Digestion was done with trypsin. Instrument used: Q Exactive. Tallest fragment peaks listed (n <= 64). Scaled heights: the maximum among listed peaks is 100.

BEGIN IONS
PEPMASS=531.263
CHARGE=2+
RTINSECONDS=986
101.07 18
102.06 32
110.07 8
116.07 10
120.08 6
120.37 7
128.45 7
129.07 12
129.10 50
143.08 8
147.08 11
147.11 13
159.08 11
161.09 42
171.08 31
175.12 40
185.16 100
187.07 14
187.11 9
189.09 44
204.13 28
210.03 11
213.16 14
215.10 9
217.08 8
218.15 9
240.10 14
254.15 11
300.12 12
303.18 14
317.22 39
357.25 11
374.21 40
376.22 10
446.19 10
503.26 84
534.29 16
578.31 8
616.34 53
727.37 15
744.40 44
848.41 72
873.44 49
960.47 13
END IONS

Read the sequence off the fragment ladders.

From precursor m/z 531.263 and charge 2+, the neutral mass comes to 1060.511 Da.

y ladder (C-terminus first), start = water + proton (19.018):
y1 175.12: +156.10 = R
y 303.18: +128.06 = possibly Q, or A + G
y 374.21: +71.03 = A
y 503.26: +129.05 = E
y 616.34: +113.08 = L/I
y 744.40: +128.06 = Q
y 873.44: +129.04 = E
y 960.47: +87.03 = S
Delta (MH+ - last y): 101.05 = T

b series, N-terminal residue first, counted from a proton (1.007):
b2 189.09: +188.08 = possibly S + T
b4 446.19: +257.10 = possibly A + W, or C(+57.02) + P, or E + Q

What the steps support is TSEQLEA[gap 128.06]R; they leave the rest open. Leu and Ile weigh the same, so both are written L.

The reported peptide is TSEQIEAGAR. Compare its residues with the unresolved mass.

GA accounts for the 128.06 gap (calc. 128.059).
Whole peptide: calculated 1060.515 Da, measured 1060.511.

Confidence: 0.99
Annotated peaks:
503.26	y5
616.34	y6
873.44	y8
744.40	y7
189.09	b2
161.09	a2
175.12	y1
374.21	y4
102.06	imm(E)
171.08	b2-H2O
101.07	imm(Q)
727.37	y7-NH3
303.18	y3
960.47	y9
129.07	int AG
300.12	b3-H2O
446.19	b4
217.08	int SE